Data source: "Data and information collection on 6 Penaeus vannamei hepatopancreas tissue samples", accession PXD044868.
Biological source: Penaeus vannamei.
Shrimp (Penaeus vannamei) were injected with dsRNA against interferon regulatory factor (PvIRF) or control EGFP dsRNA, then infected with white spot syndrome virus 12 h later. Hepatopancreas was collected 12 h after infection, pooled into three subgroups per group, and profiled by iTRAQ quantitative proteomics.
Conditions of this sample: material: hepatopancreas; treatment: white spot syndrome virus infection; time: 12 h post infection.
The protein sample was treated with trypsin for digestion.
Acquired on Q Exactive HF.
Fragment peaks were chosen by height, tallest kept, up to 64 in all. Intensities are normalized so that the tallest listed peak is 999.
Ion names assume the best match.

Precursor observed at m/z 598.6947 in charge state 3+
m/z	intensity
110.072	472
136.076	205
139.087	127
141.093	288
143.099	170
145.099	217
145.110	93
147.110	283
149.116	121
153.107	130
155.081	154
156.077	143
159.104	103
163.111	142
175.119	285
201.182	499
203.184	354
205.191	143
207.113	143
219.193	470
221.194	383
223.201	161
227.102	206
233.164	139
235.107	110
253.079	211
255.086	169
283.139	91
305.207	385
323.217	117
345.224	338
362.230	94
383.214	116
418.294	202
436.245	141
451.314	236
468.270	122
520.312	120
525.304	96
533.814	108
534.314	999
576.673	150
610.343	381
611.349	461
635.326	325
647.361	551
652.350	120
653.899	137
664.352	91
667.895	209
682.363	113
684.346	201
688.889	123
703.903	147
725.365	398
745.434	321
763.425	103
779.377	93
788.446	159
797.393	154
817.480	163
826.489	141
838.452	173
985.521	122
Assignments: [(345.22, "y3"), (175.12, "y1"), (418.29, "b1"), (688.89, "y9++")]
Potential peptides: {"(itraq8)-INK(itraq8)ELQDLGR": "85%", "something unlisted": "15%"}
PTMs: an iTRAQ 8-plex tag on the N-terminus and an iTRAQ 8-plex tag on K3
Chemical formula: C64[13C]14H136N22[15N]2O23
Monoisotopic mass: 1793.0621 Da
Precursor error: +0.1 ppm
Backbone bonds with an ion: 3 of 9
From protein: E2 ubiquitin-conjugating enzyme (UbcH5b, Q006M8)
Position in protein: 6-15
Species: Penaeus vannamei